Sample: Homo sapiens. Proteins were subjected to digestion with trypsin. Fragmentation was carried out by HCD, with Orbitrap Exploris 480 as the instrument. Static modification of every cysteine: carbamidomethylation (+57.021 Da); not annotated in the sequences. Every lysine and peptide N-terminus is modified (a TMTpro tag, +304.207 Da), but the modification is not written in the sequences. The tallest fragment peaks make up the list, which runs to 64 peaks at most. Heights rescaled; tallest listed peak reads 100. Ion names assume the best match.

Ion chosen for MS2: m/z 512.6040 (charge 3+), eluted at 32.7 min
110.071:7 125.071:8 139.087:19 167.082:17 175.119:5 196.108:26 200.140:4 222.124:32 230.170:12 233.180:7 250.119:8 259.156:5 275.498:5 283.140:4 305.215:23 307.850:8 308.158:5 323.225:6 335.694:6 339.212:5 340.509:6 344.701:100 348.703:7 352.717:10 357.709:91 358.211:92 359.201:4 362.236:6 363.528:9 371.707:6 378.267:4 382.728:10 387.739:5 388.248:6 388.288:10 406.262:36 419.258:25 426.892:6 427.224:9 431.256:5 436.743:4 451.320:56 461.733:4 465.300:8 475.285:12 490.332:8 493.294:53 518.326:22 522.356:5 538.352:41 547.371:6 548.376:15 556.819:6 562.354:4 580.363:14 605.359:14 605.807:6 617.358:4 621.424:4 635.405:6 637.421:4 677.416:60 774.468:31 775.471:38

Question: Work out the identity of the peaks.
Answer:
- y1, 451.320
- y2, 538.352
- y3, 635.405
- b1, 419.258
- b2, 518.326
- b3, 605.359
- y4-H3PO4 2+, 352.717
- a2, 490.332
- tag ion, 305.215

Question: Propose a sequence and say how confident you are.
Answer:
- NVSES[Phospho]PSK (very high, 99%)

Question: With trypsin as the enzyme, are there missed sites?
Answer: No.

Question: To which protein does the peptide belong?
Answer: Exophilin-5 (EXPH5, Q8NEV8), residues 1705 to 1712.

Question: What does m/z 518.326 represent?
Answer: The ion at m/z 518.326 is b2, corresponding to the first 2 residues (NV), charge 1+.

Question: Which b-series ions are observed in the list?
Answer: b1, b2 and b3.